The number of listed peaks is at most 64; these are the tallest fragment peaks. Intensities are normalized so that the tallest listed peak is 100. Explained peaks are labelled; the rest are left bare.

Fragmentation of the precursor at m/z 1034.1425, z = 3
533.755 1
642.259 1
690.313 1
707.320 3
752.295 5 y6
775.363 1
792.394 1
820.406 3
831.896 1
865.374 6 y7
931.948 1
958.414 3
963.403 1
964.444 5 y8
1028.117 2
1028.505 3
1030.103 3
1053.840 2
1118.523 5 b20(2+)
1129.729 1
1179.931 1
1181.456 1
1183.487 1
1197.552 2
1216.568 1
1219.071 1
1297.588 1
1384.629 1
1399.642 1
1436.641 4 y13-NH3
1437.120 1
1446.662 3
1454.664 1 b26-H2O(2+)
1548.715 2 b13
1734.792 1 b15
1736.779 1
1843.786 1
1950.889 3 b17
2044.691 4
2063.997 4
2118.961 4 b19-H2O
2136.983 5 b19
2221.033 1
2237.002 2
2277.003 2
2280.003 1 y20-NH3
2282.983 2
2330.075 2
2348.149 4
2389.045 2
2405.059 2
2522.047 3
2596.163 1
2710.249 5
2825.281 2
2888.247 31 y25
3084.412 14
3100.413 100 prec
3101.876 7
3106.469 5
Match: VLYDAELSQM(diox)QTHVSDTSVVLSM(ox)DNNR
Assignment confidence: 30%
Precursor neutral mass: 3099.406 Da

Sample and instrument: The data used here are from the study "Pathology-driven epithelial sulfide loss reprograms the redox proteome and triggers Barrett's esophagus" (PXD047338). Sample organism: Homo sapiens. Sample details: material: esophageal biopsy. Protein cleavage by trypsin. Spectra from timsTOF Pro 2.